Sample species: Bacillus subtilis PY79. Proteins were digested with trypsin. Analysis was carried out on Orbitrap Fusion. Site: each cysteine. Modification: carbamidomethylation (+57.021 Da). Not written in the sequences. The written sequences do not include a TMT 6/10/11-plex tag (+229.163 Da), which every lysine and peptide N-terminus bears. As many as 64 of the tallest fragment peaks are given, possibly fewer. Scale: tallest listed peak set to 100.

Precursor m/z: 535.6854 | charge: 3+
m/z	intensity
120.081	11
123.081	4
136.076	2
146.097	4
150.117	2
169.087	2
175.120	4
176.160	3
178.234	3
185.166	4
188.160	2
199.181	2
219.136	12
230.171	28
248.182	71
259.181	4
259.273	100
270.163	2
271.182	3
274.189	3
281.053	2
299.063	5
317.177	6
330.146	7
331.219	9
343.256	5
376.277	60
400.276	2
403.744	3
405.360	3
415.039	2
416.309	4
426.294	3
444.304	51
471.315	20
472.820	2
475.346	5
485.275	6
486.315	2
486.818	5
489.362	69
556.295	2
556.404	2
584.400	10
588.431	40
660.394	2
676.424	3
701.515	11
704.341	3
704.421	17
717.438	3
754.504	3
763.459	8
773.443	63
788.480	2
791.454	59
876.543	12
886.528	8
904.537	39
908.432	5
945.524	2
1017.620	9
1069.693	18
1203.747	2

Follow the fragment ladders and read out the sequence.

The precursor ion (m/z 535.6854, charge 3+) has a neutral mass of 1604.034 Da.

From the C-terminus, the y series, with water plus one proton (19.018) as its origin:
y1 376.277: +357.259 = K(+229.16)
y2 489.362: +113.085 = L/I
y3 588.431: +99.069 = V
y4 701.515: +113.084 = L/I
Delta (MH+ - last y): 903.53 = an unassigned stretch

For the b series, read from the N-terminus and start from a proton (1.007):
b1 331.219: +330.212 = T with the terminal +229.16
b2 444.304: +113.085 = L/I
b4 704.421: +260.117 = a gap that could be L/I + M(+15.99), or P + Y
b5 791.454: +87.033 = S
b6 904.537: +113.083 = L/I
b7 1017.620: +113.083 = L/I
Difference between MH+ less water and the last b ion: 569.41 = an unassigned stretch

The steps fix TL[260.117]SLLVLK, where a mass stands for residues that they leave open. Read L as L or I.

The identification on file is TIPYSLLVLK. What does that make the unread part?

260.117 Da is PY, whose residues add up to 260.116.
The whole peptide comes to 1604.032 Da, against 1604.034 measured.

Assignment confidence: near certain
Ions assigned: imm. Y = 136.08, intact tag = 230.17, b1 = 331.22, y1 = 376.28, a2 = 416.31, b2-H2O = 426.29, b2 = 444.30, y2 = 489.36, y3 = 588.43, a4 = 676.42, y4 = 701.52, b4 = 704.42, a5 = 763.46, b5-H2O = 773.44, b5 = 791.45, a6 = 876.54, b6-H2O = 886.53, b6 = 904.54, b7 = 1017.62